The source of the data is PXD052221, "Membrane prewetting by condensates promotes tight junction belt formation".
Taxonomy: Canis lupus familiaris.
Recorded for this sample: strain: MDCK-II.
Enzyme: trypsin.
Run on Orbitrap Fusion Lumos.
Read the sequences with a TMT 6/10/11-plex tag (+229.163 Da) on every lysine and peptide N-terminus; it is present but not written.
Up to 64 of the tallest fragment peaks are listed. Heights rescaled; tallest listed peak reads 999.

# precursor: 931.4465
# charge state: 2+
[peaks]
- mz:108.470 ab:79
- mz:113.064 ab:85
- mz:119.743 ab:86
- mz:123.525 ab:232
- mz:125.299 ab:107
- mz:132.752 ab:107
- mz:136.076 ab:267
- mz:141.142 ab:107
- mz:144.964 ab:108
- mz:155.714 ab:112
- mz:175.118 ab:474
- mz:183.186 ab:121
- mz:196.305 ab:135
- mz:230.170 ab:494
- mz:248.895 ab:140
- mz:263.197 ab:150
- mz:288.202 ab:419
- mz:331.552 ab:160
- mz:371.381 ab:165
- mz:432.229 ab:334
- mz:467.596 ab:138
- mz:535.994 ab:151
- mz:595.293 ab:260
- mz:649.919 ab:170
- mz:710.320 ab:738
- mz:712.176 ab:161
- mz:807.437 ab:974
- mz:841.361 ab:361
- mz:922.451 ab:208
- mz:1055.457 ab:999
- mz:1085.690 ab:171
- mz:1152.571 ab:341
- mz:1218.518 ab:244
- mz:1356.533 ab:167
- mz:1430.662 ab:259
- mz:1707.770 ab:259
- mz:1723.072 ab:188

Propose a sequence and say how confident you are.
SDYDMVDYLNELR, probability 99%

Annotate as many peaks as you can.
175.118 y1, 288.202 y2, 807.437 y6, 1152.571 y9, 1430.662 y11, 432.229 b2, 595.293 b3, 710.320 b4, 841.361 b5, 1055.457 b7, 1218.518 b8, 136.076 imm Y, 230.170 intact tag

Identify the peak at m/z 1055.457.
It is b7 at m/z 1055.457: the first 7 residues (SDYDMVD), charge 1+.